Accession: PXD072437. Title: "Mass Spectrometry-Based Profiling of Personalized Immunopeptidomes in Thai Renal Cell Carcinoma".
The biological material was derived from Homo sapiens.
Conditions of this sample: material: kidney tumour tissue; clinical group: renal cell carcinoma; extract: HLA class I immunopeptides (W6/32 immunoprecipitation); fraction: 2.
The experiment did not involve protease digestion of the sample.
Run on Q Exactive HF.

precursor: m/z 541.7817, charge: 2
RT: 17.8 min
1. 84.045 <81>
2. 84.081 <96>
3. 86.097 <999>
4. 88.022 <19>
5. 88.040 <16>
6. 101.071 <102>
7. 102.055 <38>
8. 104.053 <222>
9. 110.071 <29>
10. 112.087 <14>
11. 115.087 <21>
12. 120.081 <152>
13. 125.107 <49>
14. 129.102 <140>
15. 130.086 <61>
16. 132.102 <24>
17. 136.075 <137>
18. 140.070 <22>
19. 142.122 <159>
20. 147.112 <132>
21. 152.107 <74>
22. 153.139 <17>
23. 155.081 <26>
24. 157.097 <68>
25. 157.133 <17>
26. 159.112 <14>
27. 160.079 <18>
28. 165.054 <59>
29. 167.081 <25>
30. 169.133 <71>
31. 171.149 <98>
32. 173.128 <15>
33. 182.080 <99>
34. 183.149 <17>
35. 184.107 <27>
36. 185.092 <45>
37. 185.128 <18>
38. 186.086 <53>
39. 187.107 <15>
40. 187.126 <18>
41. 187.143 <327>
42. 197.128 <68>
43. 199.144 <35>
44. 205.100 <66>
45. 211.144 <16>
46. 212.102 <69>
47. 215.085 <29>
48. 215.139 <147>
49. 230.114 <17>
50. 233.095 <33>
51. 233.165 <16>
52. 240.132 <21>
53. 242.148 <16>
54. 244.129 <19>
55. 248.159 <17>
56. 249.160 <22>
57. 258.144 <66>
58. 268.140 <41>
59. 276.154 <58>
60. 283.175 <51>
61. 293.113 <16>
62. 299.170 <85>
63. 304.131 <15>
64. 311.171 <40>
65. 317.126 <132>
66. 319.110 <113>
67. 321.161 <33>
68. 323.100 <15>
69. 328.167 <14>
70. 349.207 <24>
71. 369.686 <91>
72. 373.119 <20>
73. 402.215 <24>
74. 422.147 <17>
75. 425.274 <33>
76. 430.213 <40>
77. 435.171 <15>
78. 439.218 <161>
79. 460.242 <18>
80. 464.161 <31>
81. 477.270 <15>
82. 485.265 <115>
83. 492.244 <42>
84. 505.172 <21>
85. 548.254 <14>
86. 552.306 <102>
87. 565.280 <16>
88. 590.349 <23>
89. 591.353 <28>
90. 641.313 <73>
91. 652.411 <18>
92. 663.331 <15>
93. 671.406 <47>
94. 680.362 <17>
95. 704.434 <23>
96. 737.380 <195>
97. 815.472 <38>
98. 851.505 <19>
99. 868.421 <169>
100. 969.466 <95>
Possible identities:
- LTMGQLYEK (near certain)
Monoisotopic mass: 1081.5478 Da | Explained intensity: 61% | Bonds covered: 8 of 8 | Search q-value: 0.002 | Protein match: Gamma-aminobutyric acid receptor-associated protein-like 2 (GABARAPL2, P60520) | Position in protein: 89-97 | Order not shown by the fragments: none
Peak labels:
  147.112 y1
  276.154 y2
  439.218 y3
  552.306 y4
  680.362 y5
  737.380 y6
  868.421 y7
  969.466 y8
  215.139 b2
  129.102 y1-H2O
  130.086 y1-NH3
  258.144 y2-H2O
  268.140 y4-NH3^2+
  663.331 y5-NH3
  197.128 b2-H2O
  328.167 b3-H2O
  187.143 a2
  186.086 internal-GQ
  205.100 internal-TM-CO
  215.085 internal-TM-H2O
  233.095 internal-TM
  242.148 internal-QL
  293.113 internal-YE
  299.170 internal-GQL
  317.126 internal-MGQ
  430.213 internal-MGQL
  84.045 immonium E-H2O
  84.081 immonium K-NH3
  86.097 immonium L/I
  101.071 immonium Q
  102.055 immonium E
  104.053 immonium M
  136.075 immonium Y